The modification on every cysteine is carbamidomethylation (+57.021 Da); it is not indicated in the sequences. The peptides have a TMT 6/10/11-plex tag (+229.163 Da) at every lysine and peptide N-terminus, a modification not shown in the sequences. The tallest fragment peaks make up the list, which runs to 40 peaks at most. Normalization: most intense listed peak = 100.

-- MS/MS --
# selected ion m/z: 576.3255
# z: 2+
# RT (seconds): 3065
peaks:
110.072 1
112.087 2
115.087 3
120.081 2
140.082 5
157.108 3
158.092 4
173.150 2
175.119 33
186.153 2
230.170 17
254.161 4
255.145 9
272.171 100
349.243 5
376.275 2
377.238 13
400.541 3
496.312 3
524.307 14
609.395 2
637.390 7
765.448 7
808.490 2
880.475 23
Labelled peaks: immonium R-NH3 (112.087), immonium F (120.081), y(1)-H2O (157.108), y(1)-NH3 (158.092), y(1) (175.119), whole tag (230.170), y(2)-H2O (254.161), y(2)-NH3 (255.145), y(2) (272.171), a(1) (349.243), b(1) (377.238), a(2) (496.312), b(2) (524.307), a(3) (609.395), b(3) (637.390), b(4) (765.448), b(5) (880.475)
Potential peptides:
1) FFLQDPR: almost certain, 99%
Modifications: only the fixed ones
Molecular formula: C52[13C]4H83N12[15N]O13
Calculated mass: 1150.6338 Da
Mass error: +2.3 ppm
Cleavages seen: 6 of 6
Protein match: Extended synaptotagmin-1 (Esyt1, Q9Z1X1)
Protein's organism: Rattus norvegicus
Stretches of unproven order: none

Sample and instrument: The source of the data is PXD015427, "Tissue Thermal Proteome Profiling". Sample species: Rattus norvegicus. Heated tissue or blood lysates processed with modified SP3, trypsin digestion, TMT10 labelling; shotgun LC-MS/MS on Q Exactive and Orbitrap Fusion Lumos. The proteins were cleaved with trypsin. Frag. method: HCD.